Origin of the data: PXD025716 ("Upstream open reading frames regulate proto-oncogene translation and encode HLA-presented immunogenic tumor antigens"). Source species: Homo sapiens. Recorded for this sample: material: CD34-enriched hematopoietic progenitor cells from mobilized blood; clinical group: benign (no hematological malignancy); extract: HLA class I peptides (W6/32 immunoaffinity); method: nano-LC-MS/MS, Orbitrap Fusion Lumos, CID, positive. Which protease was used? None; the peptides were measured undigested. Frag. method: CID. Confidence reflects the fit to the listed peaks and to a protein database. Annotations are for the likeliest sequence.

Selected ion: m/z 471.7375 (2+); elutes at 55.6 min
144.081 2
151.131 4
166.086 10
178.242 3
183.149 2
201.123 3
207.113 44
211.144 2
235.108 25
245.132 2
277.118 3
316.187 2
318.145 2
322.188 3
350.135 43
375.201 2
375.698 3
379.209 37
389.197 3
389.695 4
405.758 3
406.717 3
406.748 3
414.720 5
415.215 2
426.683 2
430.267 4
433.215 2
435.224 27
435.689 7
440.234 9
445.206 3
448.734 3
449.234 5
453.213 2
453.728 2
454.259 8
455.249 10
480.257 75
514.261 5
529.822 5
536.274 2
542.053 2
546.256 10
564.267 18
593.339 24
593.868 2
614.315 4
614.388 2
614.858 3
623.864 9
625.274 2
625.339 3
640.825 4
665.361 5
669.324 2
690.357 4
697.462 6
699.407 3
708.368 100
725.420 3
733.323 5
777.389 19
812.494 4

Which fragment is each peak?
166.086 y1 +F, 322.188 y2 +R, 379.209 y3 +G, 480.257 y4 +T, 593.339 y5 +I, 708.368 y6 +D, 235.108 b2 +SF, 350.135 b3 +D, 564.267 b5 +IT, 777.389 b7 +GR, 389.197 b7^2, 690.357 y6-H2O, 445.206 b4-H2O, 546.256 b5-H2O, 207.113 a2, 536.274 a5

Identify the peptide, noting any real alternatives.
SFDITGRF
Certainty: almost certain, 99%
Other possibilities: n/a

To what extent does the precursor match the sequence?
The calculated m/z comes out at 471.7376, for an error of -0.2 ppm.

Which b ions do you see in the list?
b2, b3, b5 and b7.

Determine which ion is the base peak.
The ion at m/z 708.368 is y6, corresponding to the last 6 residues (DITGRF), charge 1+.

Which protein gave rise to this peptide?
Transducin beta-like protein 2 (TBL2, Q9Y4P3), residues 380 to 387.